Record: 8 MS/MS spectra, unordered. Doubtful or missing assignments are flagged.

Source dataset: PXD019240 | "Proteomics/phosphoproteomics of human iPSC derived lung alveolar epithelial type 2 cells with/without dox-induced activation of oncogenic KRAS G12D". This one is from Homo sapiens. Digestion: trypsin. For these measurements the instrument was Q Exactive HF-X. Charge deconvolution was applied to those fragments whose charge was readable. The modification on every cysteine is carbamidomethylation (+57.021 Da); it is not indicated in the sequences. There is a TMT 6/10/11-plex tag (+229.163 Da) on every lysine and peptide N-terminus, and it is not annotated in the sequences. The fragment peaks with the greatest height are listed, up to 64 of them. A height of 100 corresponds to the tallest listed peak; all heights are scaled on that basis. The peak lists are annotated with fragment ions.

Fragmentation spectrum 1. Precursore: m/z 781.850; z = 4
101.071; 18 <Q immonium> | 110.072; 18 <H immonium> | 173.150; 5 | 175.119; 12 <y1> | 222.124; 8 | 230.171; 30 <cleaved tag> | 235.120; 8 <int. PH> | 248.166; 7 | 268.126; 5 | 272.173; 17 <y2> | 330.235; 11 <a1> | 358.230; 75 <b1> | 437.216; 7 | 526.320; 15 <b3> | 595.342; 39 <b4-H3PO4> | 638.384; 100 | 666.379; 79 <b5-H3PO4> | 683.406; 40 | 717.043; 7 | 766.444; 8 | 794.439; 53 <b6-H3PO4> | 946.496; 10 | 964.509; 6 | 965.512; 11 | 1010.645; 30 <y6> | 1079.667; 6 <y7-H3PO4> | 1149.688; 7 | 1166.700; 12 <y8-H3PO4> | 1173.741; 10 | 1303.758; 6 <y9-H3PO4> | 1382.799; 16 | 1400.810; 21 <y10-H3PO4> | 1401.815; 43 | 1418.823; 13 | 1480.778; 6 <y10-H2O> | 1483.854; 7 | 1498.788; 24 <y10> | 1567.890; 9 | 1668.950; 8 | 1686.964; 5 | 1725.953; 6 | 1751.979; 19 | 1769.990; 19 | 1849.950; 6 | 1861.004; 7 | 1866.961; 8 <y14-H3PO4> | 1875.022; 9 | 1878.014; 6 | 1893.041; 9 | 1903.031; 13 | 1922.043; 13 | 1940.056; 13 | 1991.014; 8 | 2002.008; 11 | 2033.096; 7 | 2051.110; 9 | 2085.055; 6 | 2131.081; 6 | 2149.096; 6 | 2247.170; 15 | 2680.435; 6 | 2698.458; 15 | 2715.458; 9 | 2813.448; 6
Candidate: QPAS[Phospho]AQST[Phospho]PSTT[Phospho]PHSS[Phospho]PKQRPR - tentative, 45%; alternatively QPAS[Phospho]AQS[Phospho]TPSTT[Phospho]PHSS[Phospho]PKQRPR - doubtful, 20%; alternatively QPAS[Phospho]AQST[Phospho]PS[Phospho]TTPHSS[Phospho]PKQRPR - doubtful, 5%
The site of the modification is ambiguous.
Observed mass: 3123.371 Da

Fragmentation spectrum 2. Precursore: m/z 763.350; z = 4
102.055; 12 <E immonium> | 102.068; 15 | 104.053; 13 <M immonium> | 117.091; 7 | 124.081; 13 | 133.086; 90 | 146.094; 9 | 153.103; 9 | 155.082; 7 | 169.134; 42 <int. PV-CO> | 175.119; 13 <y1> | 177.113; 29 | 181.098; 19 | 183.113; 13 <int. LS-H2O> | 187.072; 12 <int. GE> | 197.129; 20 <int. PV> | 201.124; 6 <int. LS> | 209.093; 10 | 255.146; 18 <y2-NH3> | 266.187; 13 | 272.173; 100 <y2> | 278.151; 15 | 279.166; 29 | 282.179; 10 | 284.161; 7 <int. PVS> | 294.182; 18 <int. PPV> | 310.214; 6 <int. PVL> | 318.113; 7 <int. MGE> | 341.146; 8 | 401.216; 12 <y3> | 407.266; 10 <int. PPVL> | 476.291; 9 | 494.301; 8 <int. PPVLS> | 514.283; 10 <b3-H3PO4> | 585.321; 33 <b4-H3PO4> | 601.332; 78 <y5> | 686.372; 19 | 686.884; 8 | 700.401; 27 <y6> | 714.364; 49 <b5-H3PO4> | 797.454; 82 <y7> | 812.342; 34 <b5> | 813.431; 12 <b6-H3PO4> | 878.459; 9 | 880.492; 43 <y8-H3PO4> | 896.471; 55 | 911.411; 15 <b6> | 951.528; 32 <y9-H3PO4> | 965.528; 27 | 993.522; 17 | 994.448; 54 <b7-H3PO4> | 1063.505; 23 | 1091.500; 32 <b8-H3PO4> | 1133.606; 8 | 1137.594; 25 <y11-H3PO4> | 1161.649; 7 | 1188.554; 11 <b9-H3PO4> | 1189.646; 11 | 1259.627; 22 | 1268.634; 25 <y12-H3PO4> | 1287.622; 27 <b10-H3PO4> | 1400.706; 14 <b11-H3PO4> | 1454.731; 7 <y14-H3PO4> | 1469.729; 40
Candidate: T[Phospho]NSAEVT[Phospho]PPVLSVMGEAT[Phospho]PVSIEPR - tentative, 60%; alternatively TNS[Phospho]AEVT[Phospho]PPVLSVMGEAT[Phospho]PVSIEPR - tentative, 40%
The site of the modification is ambiguous.
Observed mass: 3049.371 Da

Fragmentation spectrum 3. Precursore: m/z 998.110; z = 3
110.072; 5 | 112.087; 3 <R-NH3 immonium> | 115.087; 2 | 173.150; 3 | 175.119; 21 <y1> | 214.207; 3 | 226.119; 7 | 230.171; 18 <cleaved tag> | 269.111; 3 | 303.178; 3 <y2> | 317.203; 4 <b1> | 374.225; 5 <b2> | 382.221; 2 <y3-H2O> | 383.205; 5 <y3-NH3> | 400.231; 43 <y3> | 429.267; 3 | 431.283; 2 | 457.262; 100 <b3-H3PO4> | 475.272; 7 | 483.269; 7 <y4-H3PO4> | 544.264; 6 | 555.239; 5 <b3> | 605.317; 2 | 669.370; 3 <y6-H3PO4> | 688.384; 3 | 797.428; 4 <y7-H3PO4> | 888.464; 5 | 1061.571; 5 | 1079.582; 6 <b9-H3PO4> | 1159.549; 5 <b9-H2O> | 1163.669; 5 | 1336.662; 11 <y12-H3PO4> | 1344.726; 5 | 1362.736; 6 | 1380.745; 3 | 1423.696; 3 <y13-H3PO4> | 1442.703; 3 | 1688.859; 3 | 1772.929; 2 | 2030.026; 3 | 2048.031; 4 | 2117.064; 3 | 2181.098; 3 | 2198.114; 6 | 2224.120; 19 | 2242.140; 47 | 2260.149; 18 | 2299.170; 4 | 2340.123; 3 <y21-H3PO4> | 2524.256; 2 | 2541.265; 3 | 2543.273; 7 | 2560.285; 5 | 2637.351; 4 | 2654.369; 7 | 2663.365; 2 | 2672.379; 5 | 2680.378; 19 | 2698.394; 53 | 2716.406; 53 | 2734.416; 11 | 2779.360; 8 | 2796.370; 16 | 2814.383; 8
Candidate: SGT[Phospho]PPRQGSIT[Phospho]SPQANEQSVT[Phospho]PQR - tentative, 60%; alternatively SGT[Phospho]PPRQGSITS[Phospho]PQANEQSVT[Phospho]PQR - doubtful, 20%; alternatively SGT[Phospho]PPRQGS[Phospho]ITSPQANEQSVT[Phospho]PQR - doubtful, 10%
The site of the modification is ambiguous.
Observed mass: 2991.308 Da

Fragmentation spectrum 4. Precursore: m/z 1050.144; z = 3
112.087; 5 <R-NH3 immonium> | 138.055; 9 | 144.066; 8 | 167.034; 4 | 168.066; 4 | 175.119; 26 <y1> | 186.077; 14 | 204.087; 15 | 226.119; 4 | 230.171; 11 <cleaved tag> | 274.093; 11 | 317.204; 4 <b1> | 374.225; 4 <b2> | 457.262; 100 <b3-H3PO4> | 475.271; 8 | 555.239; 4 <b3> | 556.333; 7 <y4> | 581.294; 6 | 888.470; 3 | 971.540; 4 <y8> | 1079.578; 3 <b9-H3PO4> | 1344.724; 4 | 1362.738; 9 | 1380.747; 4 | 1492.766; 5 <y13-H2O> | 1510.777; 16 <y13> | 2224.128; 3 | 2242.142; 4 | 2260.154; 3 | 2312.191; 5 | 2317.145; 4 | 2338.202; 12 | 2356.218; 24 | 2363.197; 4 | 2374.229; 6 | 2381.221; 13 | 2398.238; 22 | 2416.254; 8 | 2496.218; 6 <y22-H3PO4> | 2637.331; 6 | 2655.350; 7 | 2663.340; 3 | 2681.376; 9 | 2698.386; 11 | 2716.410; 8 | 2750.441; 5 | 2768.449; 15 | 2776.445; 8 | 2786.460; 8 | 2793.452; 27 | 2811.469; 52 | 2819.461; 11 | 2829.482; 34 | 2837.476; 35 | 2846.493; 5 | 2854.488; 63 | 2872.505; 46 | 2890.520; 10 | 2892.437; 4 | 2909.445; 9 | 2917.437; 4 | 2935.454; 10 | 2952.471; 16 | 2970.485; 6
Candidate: SGT[Phospho]PPRQGSIT[Phospho]S[Phospho]PQANEQSVTPQRR - tentative, 50%; alternatively SGT[Phospho]PPRQGSITS[Phospho]PQANEQSVT[Phospho]PQRR - doubtful, 15%; alternatively SGT[Phospho]PPRQGS[Phospho]ITS[Phospho]PQANEQSVTPQRR - doubtful, 10%; alternatively SGT[Phospho]PPRQGSITS[Phospho]PQANEQS[Phospho]VTPQRR - doubtful, 5%
The site of the modification is ambiguous.
Observed mass: 3147.410 Da

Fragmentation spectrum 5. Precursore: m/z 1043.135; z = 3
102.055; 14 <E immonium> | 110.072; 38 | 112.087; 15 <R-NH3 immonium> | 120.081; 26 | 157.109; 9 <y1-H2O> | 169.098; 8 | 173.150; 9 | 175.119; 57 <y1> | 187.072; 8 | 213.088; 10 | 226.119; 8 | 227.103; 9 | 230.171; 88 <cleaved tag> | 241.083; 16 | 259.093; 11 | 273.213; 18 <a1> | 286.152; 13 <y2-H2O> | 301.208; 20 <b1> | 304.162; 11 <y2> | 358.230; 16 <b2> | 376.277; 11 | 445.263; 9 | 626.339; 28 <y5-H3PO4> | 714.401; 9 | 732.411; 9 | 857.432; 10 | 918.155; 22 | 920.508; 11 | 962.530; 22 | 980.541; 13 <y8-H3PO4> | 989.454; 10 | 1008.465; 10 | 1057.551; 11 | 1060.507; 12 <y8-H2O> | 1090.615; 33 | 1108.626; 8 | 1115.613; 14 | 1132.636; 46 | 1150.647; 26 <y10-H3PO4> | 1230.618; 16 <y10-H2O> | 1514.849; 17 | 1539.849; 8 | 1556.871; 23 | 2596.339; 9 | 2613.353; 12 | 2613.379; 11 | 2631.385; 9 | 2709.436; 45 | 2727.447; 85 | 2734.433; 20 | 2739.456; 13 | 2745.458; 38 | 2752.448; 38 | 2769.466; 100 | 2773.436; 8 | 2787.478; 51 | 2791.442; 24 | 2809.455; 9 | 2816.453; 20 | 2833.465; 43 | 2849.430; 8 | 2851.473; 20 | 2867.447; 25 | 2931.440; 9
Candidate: AGM[Oxidation]S[Phospho]SNQSISS[Phospho]PVLDAVPRTPS[Phospho]RER - doubtful, 10%; alternatively AGM[Oxidation]SSNQSISS[Phospho]PVLDAVPRT[Phospho]PS[Phospho]RER - doubtful, 10%; alternatively AGM[Oxidation]SSNQSIS[Phospho]S[Phospho]PVLDAVPRTPS[Phospho]RER - doubtful, 10%; alternatively AGM[Oxidation]SS[Phospho]NQSISS[Phospho]PVLDAVPRTPS[Phospho]RER - doubtful, 10%
The site of the modification is ambiguous.
Observed mass: 3126.383 Da

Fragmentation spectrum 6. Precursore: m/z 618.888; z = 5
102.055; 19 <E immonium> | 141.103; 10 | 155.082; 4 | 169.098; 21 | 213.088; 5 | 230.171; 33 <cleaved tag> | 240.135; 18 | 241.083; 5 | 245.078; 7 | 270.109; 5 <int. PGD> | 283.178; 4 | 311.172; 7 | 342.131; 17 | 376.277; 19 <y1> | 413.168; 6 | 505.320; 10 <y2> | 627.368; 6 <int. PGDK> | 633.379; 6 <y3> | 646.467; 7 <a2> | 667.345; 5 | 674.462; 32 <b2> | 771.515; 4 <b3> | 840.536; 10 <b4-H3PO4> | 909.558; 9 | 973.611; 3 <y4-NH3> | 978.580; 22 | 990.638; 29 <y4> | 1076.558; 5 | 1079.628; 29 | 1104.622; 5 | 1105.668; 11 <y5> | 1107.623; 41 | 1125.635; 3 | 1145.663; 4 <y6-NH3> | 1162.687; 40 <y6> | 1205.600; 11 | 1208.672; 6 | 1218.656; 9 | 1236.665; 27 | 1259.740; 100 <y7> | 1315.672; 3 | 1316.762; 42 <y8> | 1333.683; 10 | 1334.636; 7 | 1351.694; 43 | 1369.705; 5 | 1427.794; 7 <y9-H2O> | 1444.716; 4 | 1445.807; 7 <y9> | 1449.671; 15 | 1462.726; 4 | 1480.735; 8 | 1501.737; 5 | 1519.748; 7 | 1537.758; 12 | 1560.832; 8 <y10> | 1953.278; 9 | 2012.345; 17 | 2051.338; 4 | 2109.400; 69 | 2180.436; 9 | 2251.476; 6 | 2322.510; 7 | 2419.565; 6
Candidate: SKPS[Phospho]S[Phospho]S[Phospho]EEDEGPGDKQEK - fairly confident, 95%
Formula: C109[13C]16H207N26[15N]4O53P3 | Observed mass: 3089.404 Da

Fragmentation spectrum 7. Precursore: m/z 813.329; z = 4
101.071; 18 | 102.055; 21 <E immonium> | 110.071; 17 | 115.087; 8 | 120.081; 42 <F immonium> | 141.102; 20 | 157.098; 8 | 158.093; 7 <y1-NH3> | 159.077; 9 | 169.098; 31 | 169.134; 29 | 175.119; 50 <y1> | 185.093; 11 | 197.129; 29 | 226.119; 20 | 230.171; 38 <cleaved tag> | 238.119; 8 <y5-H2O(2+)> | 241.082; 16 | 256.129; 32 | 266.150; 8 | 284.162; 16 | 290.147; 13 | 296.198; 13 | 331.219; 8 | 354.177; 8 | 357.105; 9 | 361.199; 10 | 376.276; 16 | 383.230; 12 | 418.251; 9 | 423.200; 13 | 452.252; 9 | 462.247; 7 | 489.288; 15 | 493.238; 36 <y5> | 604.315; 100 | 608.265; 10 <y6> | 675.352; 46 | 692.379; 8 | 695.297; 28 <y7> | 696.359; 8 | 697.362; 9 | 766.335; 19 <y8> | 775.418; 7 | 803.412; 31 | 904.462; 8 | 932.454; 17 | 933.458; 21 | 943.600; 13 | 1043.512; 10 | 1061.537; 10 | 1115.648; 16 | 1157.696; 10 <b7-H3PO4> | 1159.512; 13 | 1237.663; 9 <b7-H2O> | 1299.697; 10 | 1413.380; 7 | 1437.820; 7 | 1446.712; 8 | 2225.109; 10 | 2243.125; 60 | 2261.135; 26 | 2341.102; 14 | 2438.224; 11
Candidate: SVS[Phospho]KESVAS[Phospho]M[Oxidation]GADS[Phospho]GDDFASDGSSSR - doubtful, 15%; alternatively S[Phospho]VSKESVAS[Phospho]M[Oxidation]GADS[Phospho]GDDFASDGSSSR - doubtful, 10%; alternatively SVSKES[Phospho]VAS[Phospho]M[Oxidation]GADS[Phospho]GDDFASDGSSSR - doubtful, 10%; alternatively SVS[Phospho]KES[Phospho]VAS[Phospho]M[Oxidation]GADSGDDFASDGSSSR - doubtful, 5%
The site of the modification is ambiguous.
Observed mass: 3249.287 Da

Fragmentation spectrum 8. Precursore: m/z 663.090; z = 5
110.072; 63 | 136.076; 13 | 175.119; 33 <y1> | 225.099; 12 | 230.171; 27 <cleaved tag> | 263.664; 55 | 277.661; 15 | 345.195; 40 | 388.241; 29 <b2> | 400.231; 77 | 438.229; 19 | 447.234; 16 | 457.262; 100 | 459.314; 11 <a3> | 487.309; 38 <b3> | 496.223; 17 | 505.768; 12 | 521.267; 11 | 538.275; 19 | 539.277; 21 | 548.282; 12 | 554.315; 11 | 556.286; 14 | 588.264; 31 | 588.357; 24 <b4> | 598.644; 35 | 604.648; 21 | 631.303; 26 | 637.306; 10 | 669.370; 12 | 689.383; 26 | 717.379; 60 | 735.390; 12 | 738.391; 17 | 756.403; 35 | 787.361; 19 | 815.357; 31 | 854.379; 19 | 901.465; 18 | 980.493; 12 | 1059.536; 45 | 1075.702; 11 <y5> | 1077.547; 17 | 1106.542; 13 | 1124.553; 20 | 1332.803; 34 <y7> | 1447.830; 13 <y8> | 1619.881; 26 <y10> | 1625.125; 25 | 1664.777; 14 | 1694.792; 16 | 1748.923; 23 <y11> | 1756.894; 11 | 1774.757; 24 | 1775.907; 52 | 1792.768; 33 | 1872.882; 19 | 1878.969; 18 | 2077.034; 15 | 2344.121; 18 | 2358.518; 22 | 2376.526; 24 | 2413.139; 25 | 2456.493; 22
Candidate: TGVTS[Phospho]TS[Phospho]DS[Phospho]EEEGDDQEGEKKR - doubtful, 25%; alternatively TGVTS[Phospho]T[Phospho]SDS[Phospho]EEEGDDQEGEKKR - doubtful, 25%; alternatively TGVTS[Phospho]T[Phospho]S[Phospho]DSEEEGDDQEGEKKR - doubtful, 25%; alternatively TGVTST[Phospho]S[Phospho]DS[Phospho]EEEGDDQEGEKKR - doubtful, 10%
The site of the modification is ambiguous.
Observed mass: 3310.414 Da